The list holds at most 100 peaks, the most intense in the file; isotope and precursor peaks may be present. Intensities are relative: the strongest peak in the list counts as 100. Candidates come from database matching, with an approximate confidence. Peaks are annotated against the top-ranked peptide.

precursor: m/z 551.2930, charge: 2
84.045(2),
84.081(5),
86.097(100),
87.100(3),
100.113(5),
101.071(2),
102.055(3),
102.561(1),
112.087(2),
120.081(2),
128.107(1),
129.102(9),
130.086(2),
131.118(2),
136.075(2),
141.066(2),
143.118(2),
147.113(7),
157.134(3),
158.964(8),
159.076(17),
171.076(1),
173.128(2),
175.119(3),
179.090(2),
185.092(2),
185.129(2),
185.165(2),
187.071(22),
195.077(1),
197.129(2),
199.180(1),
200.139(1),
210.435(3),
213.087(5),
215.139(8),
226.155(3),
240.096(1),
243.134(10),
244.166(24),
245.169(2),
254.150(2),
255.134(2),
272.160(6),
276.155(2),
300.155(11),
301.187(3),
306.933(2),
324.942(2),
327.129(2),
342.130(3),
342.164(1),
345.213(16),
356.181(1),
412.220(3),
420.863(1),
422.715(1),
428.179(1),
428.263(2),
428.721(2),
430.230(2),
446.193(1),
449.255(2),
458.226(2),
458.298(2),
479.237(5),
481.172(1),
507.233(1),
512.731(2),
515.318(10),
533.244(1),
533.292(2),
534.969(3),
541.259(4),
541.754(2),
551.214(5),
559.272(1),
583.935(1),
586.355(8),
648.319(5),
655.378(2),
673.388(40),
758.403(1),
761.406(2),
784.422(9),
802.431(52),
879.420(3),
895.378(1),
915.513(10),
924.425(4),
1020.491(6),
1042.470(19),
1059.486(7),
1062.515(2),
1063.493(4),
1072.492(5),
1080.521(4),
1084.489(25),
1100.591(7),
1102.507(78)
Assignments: y(1) at 147.113, y(2) at 244.166, y(3) at 345.213, y(4) at 458.298, y(5) at 515.318, y(6) at 586.355, y(7) at 673.388, y(8) at 802.431, y(9) at 915.513, b(2) at 187.071, b(3) at 300.155, y(1)-H2O at 129.102, y(1)-NH3 at 130.086, y(2)-H2O at 226.155, y(7)-H2O at 655.378, y(8)-H2O at 784.422, y(9)-H2O^2 at 449.255, a(2) at 159.076, a(3) at 272.160, int AI-CO at 157.134, int AI at 185.129, int IT-H2O at 197.129, int IT at 215.139, int IE at 243.134, imm. E-H2O at 84.045, imm. K-NH3 at 84.081, imm. L/I at 86.097, imm. E at 102.055, imm. L/I isotope at 87.100, y(2) isotope at 245.169
Putative peptide: DAIESAGITPK - almost certain, 99%
Chemical formula: C47H80N12O18
Backbone bonds with an ion: 9 of 10
Protein: Acetoacetyl-CoA thiolase (NVIE_020330, A0A060HM92)
Residues: 32-42
Species: Nitrososphaera viennensis
Observed mass: 1100.571 Da

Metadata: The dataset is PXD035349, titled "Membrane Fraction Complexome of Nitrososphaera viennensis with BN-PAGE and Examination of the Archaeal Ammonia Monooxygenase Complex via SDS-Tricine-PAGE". Derived from Nitrososphaera viennensis EN76. Proteins were proteolysed with trypsin. Analysis was carried out on Q Exactive HF. Charge deconvolution was applied to those fragments whose charge was readable.